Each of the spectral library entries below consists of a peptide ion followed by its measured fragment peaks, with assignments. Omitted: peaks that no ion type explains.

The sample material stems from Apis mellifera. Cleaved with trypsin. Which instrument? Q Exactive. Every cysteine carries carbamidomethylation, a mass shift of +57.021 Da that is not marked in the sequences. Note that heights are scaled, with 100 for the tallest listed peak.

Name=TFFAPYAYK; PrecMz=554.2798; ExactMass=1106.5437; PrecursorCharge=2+
m/z	I(rel)	annotation
120.081	46	immonium F
129.102	32	y1-H2O
130.086	9	y1-NH3
136.076	10	immonium Y
147.113	17	y1
221.128	100	a2
233.129	8	int PY-CO
249.123	18	b2
261.123	15	int PY
310.176	12	y2
332.160	28	int APY
381.212	15	y3
403.195	8	int APYA
467.226	10	b4
479.229	3	int FAPY
495.225	6	int PYAY
544.276	5	y4
641.330	51	y5
712.365	17	y6
859.434	28	y7
Confidence: 0.99

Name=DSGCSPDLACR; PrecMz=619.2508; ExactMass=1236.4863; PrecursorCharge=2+
m/z	I(rel)	annotation
133.043	12	immonium C(cam)
175.072	9	a2
175.119	62	y1
185.056	12	b2-H2O
203.066	9	b2
242.077	14	b3-H2O
335.148	6	y2
366.178	7	y6^2
406.185	12	y3
519.271	47	y4
634.298	17	y5
731.350	100	y6
818.382	65	y7
978.406	9	y8
1035.435	11	y9
Confidence: 0.99

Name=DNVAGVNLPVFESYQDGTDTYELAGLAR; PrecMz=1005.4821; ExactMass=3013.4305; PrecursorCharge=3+
m/z	I(rel)	annotation
120.081	38	immonium F
129.066	6	int AG
136.076	79	immonium Y
169.133	30	int PV-CO
175.119	35	y1
197.129	34	int PV
200.140	24	int NL-CO
211.145	6	int LP
228.133	10	int NL
230.077	95	b2
246.153	24	y2
271.141	12	int GVN
277.117	10	int FE
329.144	54	b3
344.194	16	int PVF
400.185	10	b4
416.264	61	y4
440.174	15	b5-NH3
457.203	8	b5
473.238	33	int PVFE
487.299	44	y5
539.246	10	b6-NH3
556.274	17	b6
600.379	40	y6
670.311	12	b7
729.422	45	y7
766.362	14	b8-NH3
783.392	36	b8
892.485	50	y8
993.528	100	y9
1108.549	52	y10
1248.629	14	y12-H2O
1266.614	84	y12
1381.646	95	y13
1509.715	26	y14
Confidence: 0.99

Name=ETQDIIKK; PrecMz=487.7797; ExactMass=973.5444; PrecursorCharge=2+
m/z	I(rel)	annotation
129.102	100	y1-H2O
130.087	26	y1-NH3
147.113	34	y1
203.103	9	a2
213.087	10	b2-H2O
257.195	7	y2-H2O
275.208	28	y2
341.146	6	b3-H2O
357.176	9	int QDI
364.222	8	y6-NH3^2
388.290	14	y3
456.172	31	b4-H2O
501.376	13	y4
616.403	24	y5
727.438	19	y6-NH3
744.464	13	y6
Confidence: 0.99